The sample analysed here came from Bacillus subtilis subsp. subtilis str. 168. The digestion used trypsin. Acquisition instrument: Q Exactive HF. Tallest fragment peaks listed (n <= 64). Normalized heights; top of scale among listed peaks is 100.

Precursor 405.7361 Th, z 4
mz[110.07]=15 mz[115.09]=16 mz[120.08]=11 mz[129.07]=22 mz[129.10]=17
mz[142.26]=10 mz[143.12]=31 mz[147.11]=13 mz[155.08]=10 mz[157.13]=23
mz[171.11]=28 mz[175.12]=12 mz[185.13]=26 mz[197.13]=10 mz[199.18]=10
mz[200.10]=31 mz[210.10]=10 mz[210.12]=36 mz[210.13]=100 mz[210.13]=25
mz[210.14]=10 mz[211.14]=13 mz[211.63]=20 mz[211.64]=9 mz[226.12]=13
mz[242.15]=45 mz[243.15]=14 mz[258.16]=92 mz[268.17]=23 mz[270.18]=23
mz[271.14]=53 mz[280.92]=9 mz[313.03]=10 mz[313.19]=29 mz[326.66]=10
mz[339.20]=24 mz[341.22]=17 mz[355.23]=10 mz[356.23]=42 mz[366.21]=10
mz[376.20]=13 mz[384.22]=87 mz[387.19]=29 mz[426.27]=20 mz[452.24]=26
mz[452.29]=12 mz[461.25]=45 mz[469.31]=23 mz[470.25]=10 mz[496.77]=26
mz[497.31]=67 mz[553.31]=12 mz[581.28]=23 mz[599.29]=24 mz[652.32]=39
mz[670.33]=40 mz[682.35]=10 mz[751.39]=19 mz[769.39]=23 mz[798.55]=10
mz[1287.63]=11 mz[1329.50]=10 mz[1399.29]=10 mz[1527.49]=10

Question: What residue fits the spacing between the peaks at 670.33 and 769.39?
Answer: Subtraction gives 99.06, which matches the residue mass of valine (V) (99.07).

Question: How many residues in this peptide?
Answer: Number of residues: 17.

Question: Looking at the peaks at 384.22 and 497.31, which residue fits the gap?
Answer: The match is leucine or isoleucine (L/I): gap 113.09, residue mass 113.08.

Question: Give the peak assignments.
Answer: [(110.07, "H immonium"), (129.07, "b2"), (143.12, "internal-GL-CO"), (157.13, "internal-AL-CO"), (171.11, "internal-GL"), (175.12, "y1"), (185.13, "internal-AL"), (200.10, "b3"), (242.15, "internal-LAG"), (243.15, "a4"), (258.16, "y2-H2O"), (270.18, "internal-GLV"), (271.14, "b4"), (313.19, "internal-GAAL"), (326.66, "y6-H2O²⁺"), (341.22, "internal-AGLV"), (355.23, "internal-ILAG"), (356.23, "a5"), (366.21, "b5-H2O"), (376.20, "y7-H2O²⁺"), (384.22, "b5"), (452.24, "y4-H2O"), (461.25, "y9-H2O²⁺"), (469.31, "a6"), (470.25, "y4"), (496.77, "y10-H2O²⁺"), (497.31, "b6"), (553.31, "y11-H2O²⁺"), (581.28, "y5-H2O"), (599.29, "y5"), (652.32, "y6-H2O"), (670.33, "y6"), (751.39, "y7-H2O"), (769.39, "y7")]

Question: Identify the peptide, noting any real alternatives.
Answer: AGAALILAGLVAEGHTR
Conf.: very strong, 99%
Alternative assignments: none

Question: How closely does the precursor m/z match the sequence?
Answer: The theoretical value, m/z 405.7361, yields a relative error of -0.1 ppm.